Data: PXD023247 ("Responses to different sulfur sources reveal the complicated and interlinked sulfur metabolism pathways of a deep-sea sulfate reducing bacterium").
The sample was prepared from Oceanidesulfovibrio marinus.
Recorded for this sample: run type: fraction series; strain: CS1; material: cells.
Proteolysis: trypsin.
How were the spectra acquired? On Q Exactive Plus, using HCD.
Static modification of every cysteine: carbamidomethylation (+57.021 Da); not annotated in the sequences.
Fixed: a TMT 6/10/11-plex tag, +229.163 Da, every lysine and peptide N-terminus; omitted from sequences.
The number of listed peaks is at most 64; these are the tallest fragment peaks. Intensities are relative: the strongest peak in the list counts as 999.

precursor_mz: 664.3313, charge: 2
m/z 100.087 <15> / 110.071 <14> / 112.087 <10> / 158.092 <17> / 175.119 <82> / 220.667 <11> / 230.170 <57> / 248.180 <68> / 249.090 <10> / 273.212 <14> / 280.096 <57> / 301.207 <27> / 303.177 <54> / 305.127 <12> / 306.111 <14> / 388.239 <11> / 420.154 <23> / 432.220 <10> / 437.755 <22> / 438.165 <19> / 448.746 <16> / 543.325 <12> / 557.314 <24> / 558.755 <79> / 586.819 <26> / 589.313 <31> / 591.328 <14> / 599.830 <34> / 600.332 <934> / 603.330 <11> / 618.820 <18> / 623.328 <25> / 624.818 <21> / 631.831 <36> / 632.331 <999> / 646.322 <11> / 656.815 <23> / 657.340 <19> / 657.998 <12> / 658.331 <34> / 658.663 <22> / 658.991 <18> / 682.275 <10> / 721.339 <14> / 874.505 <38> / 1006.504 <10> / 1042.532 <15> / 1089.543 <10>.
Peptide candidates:
1) ASGM(ox)EITAM(ox)R (confidence 90%)
Mods: oxidation on M4 and oxidation on M9 | Elemental formula: C50[13C]4H95N14[15N]O19S2 | Theoretical neutral mass: 1326.6475 Da | Mass error: +0.4 ppm | Matched intensity: 43% | Bonds covered: 5 of 9 | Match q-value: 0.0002 | Protein: Leucine-binding protein domain-containing protein (DQK91_20595, A0A6P1ZBK3) | Residues: 436-445 | Organism: Oceanidesulfovibrio marinus | Measured neutral mass: 1326.648 Da | Order not fixed by the main ion series: G3-E5, I6-A8
Interpreted peaks:
immonium R-NH3: 112.087
y1-NH3: 158.092
y1: 175.119
intact tag: 230.170
a1: 273.212
b1: 301.207
y2-NH3: 305.127
b2: 388.239
y5-CH4SO: 543.325
y5-H2O: 589.313
parent-CH4SO 2+: 632.331
b5-CH4SO: 657.340
b5: 721.339
b8: 1006.504
b9-CH4SO: 1089.543